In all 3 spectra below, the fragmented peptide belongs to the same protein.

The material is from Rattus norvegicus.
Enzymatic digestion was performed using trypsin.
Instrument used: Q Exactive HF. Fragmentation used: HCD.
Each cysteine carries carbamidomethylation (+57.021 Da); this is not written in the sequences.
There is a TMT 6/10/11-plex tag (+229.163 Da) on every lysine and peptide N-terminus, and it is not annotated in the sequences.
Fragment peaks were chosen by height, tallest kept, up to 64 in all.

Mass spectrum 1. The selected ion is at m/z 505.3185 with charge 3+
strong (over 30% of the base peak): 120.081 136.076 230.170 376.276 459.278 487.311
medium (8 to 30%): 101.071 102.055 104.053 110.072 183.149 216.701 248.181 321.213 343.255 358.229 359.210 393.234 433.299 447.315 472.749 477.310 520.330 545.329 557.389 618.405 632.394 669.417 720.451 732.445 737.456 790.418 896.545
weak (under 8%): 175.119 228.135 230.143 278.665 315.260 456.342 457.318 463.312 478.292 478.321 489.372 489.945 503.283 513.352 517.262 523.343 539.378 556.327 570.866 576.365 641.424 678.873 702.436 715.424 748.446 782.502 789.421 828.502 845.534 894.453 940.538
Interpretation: TQPILNLEK
Posterior probability: 0.98
Peak identities:
ion	m/z
immonium Q	101.071
immonium E	102.055
whole tag	230.170
y1	376.276
b2	459.278
y2-H2O	487.311
b3	556.327
y3	618.405
a4	641.424
b4	669.417
y4-NH3	715.424
y4	732.445
b5	782.502
y5-NH3	828.502
y5	845.534
b6	896.545

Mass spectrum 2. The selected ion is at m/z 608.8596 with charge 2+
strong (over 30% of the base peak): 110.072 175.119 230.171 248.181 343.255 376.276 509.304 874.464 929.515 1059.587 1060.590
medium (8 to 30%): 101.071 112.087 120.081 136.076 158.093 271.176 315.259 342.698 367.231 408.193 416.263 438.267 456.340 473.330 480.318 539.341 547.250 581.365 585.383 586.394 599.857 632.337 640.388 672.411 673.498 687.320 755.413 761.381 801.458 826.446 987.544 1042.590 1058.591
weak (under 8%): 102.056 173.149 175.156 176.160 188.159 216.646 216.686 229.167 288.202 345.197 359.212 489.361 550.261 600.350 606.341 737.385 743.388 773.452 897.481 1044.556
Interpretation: LLESEQLR
Posterior probability: 0.99
Peak identities:
ion	m/z
immonium Q	101.071
immonium E	102.056
immonium R-NH3	112.087
y1-NH3	158.093
y1	175.119
whole tag	230.171
y2-NH3	271.176
y2	288.202
a1	315.259
b1	343.255
y3	416.263
b2	456.340
b3	585.383
p-H2O²⁺	599.857
p-NH3²⁺	600.350
y5	632.337
b4	672.411
y6	761.381
b5	801.458
y7	874.464
b6	929.515
b7	1042.590

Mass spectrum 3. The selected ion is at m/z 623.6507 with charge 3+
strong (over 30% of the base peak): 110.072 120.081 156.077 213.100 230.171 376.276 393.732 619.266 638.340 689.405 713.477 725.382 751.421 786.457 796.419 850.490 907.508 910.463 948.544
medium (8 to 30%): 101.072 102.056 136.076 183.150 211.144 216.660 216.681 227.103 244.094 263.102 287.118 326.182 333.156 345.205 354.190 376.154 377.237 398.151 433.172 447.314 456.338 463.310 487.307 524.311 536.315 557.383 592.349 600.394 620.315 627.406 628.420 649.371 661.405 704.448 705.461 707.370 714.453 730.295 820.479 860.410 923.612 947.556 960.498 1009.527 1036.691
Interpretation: FFNSANVLQGFQMH
Posterior probability: 0.99
Peak identities:
ion	m/z
immonium Q	101.072
immonium H	110.072
immonium F	120.081
y1	156.077
whole tag	230.171
y2	287.118
int QGF	333.156
b1	377.237
y3-NH3	398.151
b2	524.311
y5	619.266
b4-H2O	707.370
b4	725.382
y6-NH3	730.295
b5	796.419
y7	860.410
b6	910.463
b7	1009.527

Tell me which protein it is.
MAP kinase-activating death domain protein (Madd, O08873).